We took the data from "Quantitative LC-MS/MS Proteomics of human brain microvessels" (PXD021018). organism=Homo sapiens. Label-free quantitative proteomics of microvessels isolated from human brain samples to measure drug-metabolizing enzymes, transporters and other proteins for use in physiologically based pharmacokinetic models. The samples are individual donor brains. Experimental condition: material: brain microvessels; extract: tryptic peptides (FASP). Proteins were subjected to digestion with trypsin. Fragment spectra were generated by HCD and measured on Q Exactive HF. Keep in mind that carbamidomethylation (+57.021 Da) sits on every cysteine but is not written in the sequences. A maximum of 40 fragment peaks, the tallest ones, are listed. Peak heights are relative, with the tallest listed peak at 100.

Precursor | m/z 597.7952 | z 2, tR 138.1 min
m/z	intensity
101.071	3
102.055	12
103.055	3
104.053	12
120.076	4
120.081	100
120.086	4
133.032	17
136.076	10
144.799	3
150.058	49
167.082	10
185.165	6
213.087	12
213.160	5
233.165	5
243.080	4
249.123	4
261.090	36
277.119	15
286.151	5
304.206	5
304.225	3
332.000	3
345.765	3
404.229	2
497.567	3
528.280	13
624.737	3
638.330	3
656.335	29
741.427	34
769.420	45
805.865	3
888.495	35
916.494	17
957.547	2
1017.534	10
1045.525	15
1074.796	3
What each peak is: 150.058 y1, 286.151 b2, 528.280 b4, 656.335 b5, 769.420 b6, 916.494 b7, 1045.525 b8, 261.090 y2-18, 638.330 b5-18, 102.055 a1, 741.427 a6, 888.495 a7, 1017.534 a8, 249.123 internal FE-28, 277.119 internal FE, 101.071 immonium Q, 104.053 immonium M, 120.081 immonium F
Peptide: ERLEQLFEM (confidence 99%)
PTMs: none | Calculated monoisotopic mass: 1193.5751 Da | Error: +0.7 ppm | Matched intensity: 80% | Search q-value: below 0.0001 | Protein's organism: Homo sapiens | Precursor neutral mass: 1193.576 Da | Cleavage: one end was not made by the enzyme